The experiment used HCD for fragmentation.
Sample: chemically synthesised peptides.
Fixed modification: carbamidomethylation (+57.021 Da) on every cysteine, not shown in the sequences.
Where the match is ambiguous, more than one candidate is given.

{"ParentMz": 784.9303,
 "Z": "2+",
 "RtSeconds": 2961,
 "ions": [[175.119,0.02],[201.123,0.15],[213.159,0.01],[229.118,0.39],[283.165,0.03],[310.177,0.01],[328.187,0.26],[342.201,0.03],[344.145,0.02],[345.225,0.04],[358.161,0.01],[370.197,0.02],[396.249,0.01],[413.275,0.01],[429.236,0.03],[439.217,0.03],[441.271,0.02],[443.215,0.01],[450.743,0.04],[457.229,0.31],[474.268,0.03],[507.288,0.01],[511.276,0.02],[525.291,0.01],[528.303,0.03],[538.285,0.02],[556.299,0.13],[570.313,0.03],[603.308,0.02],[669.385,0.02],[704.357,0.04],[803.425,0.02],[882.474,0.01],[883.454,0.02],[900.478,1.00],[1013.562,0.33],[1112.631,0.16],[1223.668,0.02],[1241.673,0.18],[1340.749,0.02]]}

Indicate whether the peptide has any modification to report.
Modifications to report: none.

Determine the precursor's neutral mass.
Computed: 1567.846 Da. Method: (m/z − 1.00728) × 2.

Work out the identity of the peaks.
y1 at 175.12, a2 at 201.12, int LV at 213.16, b2 at 229.12, b3-H2O at 310.18, b3 at 328.19, int LVE at 342.20, y3 at 345.23, a4 at 429.24, b4-H2O at 439.22, int LVEV at 441.27, y8 2+ at 450.74, b4 at 457.23, y4 at 474.27, y9 2+ at 507.29, a5 at 528.30, b5-H2O at 538.29, b5 at 556.30, y5 at 603.31, b6 at 669.39, y6 at 704.36, y7 at 803.43, y8-H2O at 882.47, y8-NH3 at 883.45, y8 at 900.48, y9 at 1013.56, y10 at 1112.63, y11-H2O at 1223.67, y11 at 1241.67, y12 at 1340.75

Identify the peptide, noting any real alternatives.
* DLVEVLPVTEEGLR 0.99